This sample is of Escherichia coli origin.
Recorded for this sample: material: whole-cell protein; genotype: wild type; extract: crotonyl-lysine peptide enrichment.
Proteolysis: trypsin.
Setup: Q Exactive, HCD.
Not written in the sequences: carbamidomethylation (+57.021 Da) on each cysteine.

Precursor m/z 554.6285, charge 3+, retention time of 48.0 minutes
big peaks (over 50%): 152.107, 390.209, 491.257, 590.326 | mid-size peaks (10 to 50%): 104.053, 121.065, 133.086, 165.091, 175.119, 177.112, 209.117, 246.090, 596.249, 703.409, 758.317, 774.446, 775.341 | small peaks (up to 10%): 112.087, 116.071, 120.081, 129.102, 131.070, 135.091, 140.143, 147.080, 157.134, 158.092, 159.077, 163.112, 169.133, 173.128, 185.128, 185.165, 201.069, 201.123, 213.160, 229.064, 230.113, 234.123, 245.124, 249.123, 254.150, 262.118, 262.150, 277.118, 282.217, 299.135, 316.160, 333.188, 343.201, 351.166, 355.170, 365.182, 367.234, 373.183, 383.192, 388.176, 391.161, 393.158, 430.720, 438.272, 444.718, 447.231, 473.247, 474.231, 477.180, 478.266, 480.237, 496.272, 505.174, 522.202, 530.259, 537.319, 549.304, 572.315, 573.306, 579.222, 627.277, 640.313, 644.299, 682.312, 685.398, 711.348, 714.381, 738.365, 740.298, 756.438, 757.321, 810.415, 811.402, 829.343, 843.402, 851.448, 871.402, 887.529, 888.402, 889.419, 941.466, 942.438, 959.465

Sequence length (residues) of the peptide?
Residue count: 15.

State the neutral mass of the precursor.
1660.864 Da, found by subtracting 1.00728 from the m/z and multiplying the difference by 3.

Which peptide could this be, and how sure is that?
* MNFEGK[Crotonyl]IALVTGASR - 99%

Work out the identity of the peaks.
ion	m/z
y1	175.119
y2	262.150
y3	333.188
y4	390.209
y5	491.257
y6	590.326
y7	703.409
y8	774.446
y9	887.529
b2	246.090
b3	393.158
b4	522.202
b5	579.222
b6	775.341
b6++	388.176
b7++	444.718
b8	959.465
b8++	480.237
y1-NH3	158.092
y2-NH3	245.124
y3-NH3	316.160
y4-NH3	373.183
y5-H2O	473.247
y5-NH3	474.231
y6-H2O	572.315
y7-H2O	685.398
y7-H2O++	343.201
y8-H2O	756.438
b2-NH3	229.064
b4-NH3	505.174
b6-NH3	758.317
b7-NH3	871.402
b8-NH3	942.438
IA-CO internal	157.134
TG internal	159.077
VT-CO internal	173.128
IA internal	185.128
LV-CO internal	185.165
VT internal	201.123
LV internal	213.160
TGA internal	230.113
NF-CO internal	234.123
FE-CO internal	249.123
GK[Crotonyl] internal	254.150
NF internal	262.118
FE internal	277.118
EGK[Crotonyl]-H2O internal	365.182
GK[Crotonyl]I internal	367.234
EGK[Crotonyl] internal	383.192
NFE internal	391.161
GK[Crotonyl]IA internal	438.272
FEGK[Crotonyl] internal	530.259
Imm-M	104.053
Imm-R-NH3	112.087
Imm-F	120.081

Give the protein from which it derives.
3-oxoacyl-[acyl-carrier-protein] reductase FabG (fabG, P0AEK2), residues 1 to 15.

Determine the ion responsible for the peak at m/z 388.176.
That's b6++ at m/z 388.176, in other words the first 6 residues (MNFEGK), charge 2+.

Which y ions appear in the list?
y1, y2, y3, y4, y5, y6, y7, y8 and y9.